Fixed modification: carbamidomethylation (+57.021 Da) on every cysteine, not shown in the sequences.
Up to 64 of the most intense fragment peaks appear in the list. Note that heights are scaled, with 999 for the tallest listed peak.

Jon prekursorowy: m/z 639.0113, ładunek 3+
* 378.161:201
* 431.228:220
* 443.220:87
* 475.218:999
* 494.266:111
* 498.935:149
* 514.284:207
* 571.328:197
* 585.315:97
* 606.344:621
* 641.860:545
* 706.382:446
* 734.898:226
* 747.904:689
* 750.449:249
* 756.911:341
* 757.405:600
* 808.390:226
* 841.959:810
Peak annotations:
ion	m/z
b9^2	514.284
b11^2	606.344
b12^2	641.860
b13^2	706.382
b14-H2O^2	747.904
b7	750.449
b14^2	756.911
b16^2	841.959
ID: KKPDPAIYNLAAETLGVD
Match confidence: good
Competing matches: none close
Modified residues: none; Chemical formula: C86H139N21O28; Calculated monoisotopic mass: 1914.0098 Da; Mass error: +1.2 ppm; Matched intensity: 56%; Cleavages seen: 7 of 17; Observed mass: 1914.012 Da

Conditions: organism=Arabidopsis thaliana. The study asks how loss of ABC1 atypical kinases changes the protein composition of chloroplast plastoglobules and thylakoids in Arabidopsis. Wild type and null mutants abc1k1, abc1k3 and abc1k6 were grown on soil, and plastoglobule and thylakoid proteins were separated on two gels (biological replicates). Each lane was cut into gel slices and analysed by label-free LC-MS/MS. Experimental condition: strain: Col-0; time: 2.5 weeks growth; medium: soil, 16 hour photoperiod. Proteins were digested with trypsin. For these measurements the instrument was Q Exactive.